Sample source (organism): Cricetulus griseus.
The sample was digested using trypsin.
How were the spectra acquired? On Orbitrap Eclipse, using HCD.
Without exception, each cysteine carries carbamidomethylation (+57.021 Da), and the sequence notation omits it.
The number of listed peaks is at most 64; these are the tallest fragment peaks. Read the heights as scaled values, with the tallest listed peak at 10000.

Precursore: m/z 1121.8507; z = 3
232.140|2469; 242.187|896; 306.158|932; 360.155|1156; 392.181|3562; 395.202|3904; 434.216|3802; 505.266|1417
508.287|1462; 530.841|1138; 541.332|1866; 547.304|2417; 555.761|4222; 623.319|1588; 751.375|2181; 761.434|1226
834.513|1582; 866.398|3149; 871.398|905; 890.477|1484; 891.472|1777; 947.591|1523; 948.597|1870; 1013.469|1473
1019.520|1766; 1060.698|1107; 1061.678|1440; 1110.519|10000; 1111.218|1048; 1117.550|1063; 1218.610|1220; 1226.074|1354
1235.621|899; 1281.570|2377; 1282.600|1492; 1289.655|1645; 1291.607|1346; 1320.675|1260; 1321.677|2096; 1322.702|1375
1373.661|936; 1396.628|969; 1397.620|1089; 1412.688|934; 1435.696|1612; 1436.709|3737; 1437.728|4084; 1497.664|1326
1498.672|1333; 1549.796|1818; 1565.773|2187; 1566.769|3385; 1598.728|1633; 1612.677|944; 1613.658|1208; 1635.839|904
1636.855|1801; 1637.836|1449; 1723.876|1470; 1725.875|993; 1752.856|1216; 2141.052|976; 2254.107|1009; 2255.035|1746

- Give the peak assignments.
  {"y2 +GR": 232.140, "y3 +Y": 395.202, "y4 +I": 508.287, "y5 +D": 623.319, "y6 +Q": 751.375, "y7 +D": 866.398, "y8 +F": 1013.469, "y9 +P": 1110.519, "y9^2": 555.761, "y11 +GN": 1281.570, "y12 +D": 1396.628, "y13 +T": 1497.664, "y14 +D": 1612.677, "b3 +DLY": 392.181, "b4 +L": 505.266, "b10": 1117.550, "b11 +T": 1218.610, "b12 +A": 1289.655, "b13 +F": 1436.709, "b14 +E": 1565.773, "b8-H2O": 891.472, "internal-PFD": 360.155, "y12 isotope": 1397.620, "y13 isotope": 1498.672, "b14 isotope": 1566.769}

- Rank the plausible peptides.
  {"DLYLASVFHATAFEWDTDGNPFDQDIYGR": "90%"}
Probable second peptide in the scan: AILKDPPVILYDEATSSLDSITEETILGAMR (3+), giving y2 306.158, y4 434.216, b5 541.332, y5 547.304, y7 761.434, y8 890.477, b9 947.591, y9 1019.520, y12 1320.675